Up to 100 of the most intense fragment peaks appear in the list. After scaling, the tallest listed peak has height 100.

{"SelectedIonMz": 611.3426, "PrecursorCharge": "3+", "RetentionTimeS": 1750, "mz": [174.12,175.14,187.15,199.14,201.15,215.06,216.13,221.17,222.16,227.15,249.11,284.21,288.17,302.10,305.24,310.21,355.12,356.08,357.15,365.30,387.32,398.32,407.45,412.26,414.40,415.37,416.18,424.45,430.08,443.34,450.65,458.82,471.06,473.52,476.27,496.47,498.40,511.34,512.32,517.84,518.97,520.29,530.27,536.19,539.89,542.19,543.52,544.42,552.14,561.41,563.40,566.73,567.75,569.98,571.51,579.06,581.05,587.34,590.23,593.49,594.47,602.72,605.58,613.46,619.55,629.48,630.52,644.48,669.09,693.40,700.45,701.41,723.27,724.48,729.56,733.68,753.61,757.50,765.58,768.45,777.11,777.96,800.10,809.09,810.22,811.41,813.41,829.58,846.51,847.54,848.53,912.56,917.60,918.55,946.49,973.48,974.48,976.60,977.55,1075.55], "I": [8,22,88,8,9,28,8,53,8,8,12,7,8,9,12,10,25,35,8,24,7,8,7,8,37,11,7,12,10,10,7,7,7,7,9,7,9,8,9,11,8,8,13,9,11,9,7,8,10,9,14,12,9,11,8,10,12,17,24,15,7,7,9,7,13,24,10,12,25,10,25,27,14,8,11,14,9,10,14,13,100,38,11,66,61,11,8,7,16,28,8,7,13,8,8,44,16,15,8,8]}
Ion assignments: 175.14 = y1, 284.21 = b3-NH3, 414.40 = y4, 415.37 = y4 isotope, 424.45 = y8 2+, 587.34 = b6, 593.49 = b12-H2O 2+, 605.58 = parent-H2O 3+, 629.48 = y6, 630.52 = y6 isotope, 644.48 = b7, 700.45 = y7, 757.50 = b8, 847.54 = y8, 848.53 = y8 isotope, 976.60 = y9, 977.55 = y9 isotope, 1075.55 = y10
Proposed sequence: GRSTGKGIVEFASKPAAR
Conf.: secure
Mods: none; Calculated monoisotopic mass: 1831.0064 Da; Explained intensity: 18%; Bonds covered: 9 of 17; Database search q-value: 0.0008; Source protein: Splicing factor, proline- and glutamine-rich (Sfpq, Q8VIJ6); Position in protein: 400-417; Residues whose order the peaks leave open: G1-K6, S13-K14, P15-A17

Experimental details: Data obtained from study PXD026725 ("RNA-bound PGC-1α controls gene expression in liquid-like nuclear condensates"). This one is from Mus musculus. Proteolytic enzyme: trypsin. Fragment m/z values are accurate only to about 0.5.